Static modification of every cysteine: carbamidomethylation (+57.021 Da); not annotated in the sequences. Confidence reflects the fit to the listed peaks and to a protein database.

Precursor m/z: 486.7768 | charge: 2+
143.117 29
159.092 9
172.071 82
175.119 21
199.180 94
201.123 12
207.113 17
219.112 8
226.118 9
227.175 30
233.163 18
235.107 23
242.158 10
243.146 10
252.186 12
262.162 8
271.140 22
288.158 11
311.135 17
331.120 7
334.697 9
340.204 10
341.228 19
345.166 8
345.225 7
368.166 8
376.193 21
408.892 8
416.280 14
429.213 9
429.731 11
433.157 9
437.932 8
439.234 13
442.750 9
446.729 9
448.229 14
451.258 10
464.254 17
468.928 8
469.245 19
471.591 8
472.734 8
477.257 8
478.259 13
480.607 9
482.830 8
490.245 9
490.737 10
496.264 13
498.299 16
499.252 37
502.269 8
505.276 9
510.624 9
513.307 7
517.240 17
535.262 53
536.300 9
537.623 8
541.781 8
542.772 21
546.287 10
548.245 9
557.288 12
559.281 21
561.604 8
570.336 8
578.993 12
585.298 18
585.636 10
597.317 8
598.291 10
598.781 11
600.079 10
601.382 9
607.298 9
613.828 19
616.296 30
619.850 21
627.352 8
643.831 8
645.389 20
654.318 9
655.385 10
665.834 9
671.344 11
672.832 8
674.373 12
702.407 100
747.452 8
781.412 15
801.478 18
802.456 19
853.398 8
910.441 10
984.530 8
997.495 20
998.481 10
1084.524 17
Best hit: GNVGFVFTK[+4.0251] - strong
Modified residues: a SILAC label on K9; Elemental formula: C46H65[2H]4N11O12; Precursor error: +1.3 ppm; Cleavages seen: 4 of 8
Fragment annotation:
ion	m/z
y_6	702.407
b_2	172.071
b_3	271.140
y_5	645.389
y_7	801.478
b_4-NH3	311.135
parent-NH3²⁺	478.259
y_2	252.186
a_3	243.146

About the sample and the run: Species of origin: Homo sapiens. The study develops proteome birthdating, which barcodes proteins by their time of synthesis with NeuCode isotopic lysine labels, to measure turnover and the age distribution of ubiquitinated proteins in human cells. These two runs are vehicle (DMSO) treated replicates. Experimental condition: treatment: vehicle (DMSO). Protease used: trypsin. The spectra come from Orbitrap Fusion Lumos, and fragmentation was by HCD.